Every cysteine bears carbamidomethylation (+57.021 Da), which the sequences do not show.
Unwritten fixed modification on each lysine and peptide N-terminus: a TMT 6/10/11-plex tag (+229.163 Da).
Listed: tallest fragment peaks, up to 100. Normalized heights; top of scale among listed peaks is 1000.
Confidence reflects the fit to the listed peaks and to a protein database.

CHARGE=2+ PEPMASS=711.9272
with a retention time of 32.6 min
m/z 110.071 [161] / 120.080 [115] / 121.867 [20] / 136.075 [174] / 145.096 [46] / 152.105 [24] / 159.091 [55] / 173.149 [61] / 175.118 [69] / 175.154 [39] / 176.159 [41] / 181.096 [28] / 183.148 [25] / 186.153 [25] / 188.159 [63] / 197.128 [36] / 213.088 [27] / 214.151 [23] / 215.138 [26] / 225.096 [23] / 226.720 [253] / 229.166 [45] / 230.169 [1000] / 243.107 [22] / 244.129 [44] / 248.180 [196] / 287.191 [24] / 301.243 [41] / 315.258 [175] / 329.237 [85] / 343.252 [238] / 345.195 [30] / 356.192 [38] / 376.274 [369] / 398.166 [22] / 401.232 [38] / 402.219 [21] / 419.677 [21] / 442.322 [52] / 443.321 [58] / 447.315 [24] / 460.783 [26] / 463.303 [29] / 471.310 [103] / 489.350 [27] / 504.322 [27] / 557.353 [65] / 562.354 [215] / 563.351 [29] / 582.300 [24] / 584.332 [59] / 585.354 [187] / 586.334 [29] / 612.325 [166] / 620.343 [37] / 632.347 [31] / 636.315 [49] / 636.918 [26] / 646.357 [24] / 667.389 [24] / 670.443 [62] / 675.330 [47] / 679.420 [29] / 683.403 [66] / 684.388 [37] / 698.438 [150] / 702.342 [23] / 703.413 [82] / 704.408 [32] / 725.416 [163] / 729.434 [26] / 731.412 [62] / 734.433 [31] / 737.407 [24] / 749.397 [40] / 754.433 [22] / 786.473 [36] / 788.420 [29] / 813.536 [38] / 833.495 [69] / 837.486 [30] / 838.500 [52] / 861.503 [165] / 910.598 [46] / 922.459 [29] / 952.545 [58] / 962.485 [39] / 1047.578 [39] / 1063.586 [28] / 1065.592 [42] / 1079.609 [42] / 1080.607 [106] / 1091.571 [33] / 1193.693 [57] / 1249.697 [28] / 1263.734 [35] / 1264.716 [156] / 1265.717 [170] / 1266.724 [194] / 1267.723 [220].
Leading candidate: LQNLYWK 0.99
Mods: only the fixed ones
Formula: C63[13C]8H109N13[15N]2O15
Theoretical neutral mass: 1421.8437 Da
Precursor mass error: -2.7 ppm
Intensity explained: 48%
Bonds covered: 6 of 6
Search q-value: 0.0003
Annotation:
* 376.274 = y1
* 562.354 = y2
* 725.416 = y3
* 838.500 = y4
* 952.545 = y5
* 1080.607 = y6
* 343.252 = b1
* 471.310 = b2
* 585.354 = b3
* 698.438 = b4
* 861.503 = b5
* 1047.578 = b6
* 1063.586 = y6-17
* 315.258 = a1
* 443.321 = a2
* 557.353 = a3
* 670.443 = a4
* 833.495 = a5
* 703.413 = p-17^2
* 356.192 = int QNL
* 136.075 = immonium Y
* 159.091 = immonium W
* 230.169 = cleaved tag
* 563.351 = y2 isotope

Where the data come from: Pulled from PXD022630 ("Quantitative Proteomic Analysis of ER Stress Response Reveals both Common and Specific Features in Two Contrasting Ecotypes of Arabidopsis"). Organism(s): Arabidopsis thaliana. The enzyme used for digestion was trypsin. Mass spectrometer: Q Exactive. Fragmentation method: HCD.